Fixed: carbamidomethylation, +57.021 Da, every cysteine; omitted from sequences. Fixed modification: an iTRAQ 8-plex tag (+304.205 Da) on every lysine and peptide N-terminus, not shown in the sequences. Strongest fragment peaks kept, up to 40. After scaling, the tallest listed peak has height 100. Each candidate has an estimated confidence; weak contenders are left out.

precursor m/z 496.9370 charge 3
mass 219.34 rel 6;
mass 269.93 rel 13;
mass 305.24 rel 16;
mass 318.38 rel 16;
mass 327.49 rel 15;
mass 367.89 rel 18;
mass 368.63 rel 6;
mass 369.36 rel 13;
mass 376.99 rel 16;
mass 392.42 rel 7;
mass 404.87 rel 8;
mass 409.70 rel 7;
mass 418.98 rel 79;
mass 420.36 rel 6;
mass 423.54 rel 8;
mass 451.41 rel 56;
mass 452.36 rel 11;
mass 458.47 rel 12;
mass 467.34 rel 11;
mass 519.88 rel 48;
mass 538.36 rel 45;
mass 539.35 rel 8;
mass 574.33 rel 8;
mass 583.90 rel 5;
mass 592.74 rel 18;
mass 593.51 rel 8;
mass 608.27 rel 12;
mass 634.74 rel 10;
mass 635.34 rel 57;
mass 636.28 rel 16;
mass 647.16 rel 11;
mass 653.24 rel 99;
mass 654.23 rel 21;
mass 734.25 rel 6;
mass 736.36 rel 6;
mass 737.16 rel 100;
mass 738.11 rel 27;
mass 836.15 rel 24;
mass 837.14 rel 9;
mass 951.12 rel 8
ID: STDEVDSK [99%]
Modifications: only the fixed ones; Chemical formula: C48[13C]14H105N15[15N]2O24; Error: -2.5 ppm; Backbone bonds with an ion: 5 of 7; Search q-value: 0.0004; From protein: Spectrin beta chain (Sptbn1, A6JQC5); Location: 1452-1459; Observed mass: 1487.789 Da
Peak labels: y1 = 451.41 | y2 = 538.36 | y2^2 = 269.93 | y3 = 653.24 | y4^2 = 376.99 | b3 = 608.27 | b4 = 737.16 | b4^2 = 369.36 | b5 = 836.15 | b5^2 = 418.98 | b7^2 = 519.88 | y4-H2O^2 = 367.89 | b5-H2O^2 = 409.70 | b6-H2O^2 = 467.34 | y1 iso1 = 452.36 | y2 iso1 = 539.35 | y3 iso1 = 654.23 | b4 iso1 = 738.11 | b5 iso1 = 837.14

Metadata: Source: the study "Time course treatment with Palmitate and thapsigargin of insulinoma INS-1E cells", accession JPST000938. The sample comes from Rattus rattus. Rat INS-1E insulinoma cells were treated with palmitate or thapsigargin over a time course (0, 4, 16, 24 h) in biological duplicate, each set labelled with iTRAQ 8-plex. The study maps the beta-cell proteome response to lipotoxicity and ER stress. Sample conditions: material: INS-1E insulinoma cells; strain: INS-1E. Enzyme used for proteolysis: trypsin. Mass spectrometer: LTQ Orbitrap Velos. Fragmentation method: CID. MS2 resolution: low (0.5 m/z tolerance).